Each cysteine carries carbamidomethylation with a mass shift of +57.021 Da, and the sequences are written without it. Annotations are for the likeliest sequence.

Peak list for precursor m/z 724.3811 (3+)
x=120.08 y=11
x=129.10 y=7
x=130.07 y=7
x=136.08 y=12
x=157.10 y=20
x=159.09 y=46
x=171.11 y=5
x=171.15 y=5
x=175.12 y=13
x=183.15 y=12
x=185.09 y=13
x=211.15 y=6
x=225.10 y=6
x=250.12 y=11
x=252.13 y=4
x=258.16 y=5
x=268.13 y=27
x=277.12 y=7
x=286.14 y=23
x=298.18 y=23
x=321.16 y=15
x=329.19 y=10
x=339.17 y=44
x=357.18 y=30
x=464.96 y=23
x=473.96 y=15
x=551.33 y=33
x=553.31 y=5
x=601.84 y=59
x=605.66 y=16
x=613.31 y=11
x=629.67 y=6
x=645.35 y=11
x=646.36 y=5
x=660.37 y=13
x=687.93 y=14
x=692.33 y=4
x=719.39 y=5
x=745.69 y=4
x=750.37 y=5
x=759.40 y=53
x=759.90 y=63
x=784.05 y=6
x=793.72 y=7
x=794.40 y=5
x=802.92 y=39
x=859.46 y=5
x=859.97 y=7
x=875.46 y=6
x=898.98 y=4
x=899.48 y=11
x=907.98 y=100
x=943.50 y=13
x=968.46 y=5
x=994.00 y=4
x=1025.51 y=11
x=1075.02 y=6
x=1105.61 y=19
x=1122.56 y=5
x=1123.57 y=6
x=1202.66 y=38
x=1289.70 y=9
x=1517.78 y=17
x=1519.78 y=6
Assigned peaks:
136.08 immonium Y
157.10 a2
175.12 y1
183.15 int. PL-CO
185.09 b2
211.15 int. PL
252.13 int. PPG
268.13 b3-H2O
286.14 b3
298.18 int. PLS
329.19 a4
339.17 b4-H2O
357.18 b4
553.31 y10^2+
601.84 y11^2+
613.31 int. PLSPMS
645.35 y12^2+
660.37 y6
759.40 y14^2+
759.90 y14^2+ 13C
794.40 y15-NH3^2+
802.92 y15^2+
859.46 y16^2+
898.98 y17-H2O^2+
899.48 y17-NH3^2+
907.98 y17^2+
943.50 y18^2+
1105.61 y10
1202.66 y11
1289.70 y12
1517.78 y14
Matches:
* SPTAPLSPMSPPGYKLVTGDR, firm, 99%
Calculated mass: 2170.1092 Da | Precursor mass error: +5.6 ppm | Cleavages seen: 11 of 20 | From protein: Gap junction alpha-1 protein (GJA1, P17302) | Measured neutral mass: 2170.121 Da | Residues whose order the peaks leave open: S1-P2, P8-M9, P12-K15, L16-D20

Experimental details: The sample analysed here came from Homo sapiens. Fragmentation method: HCD.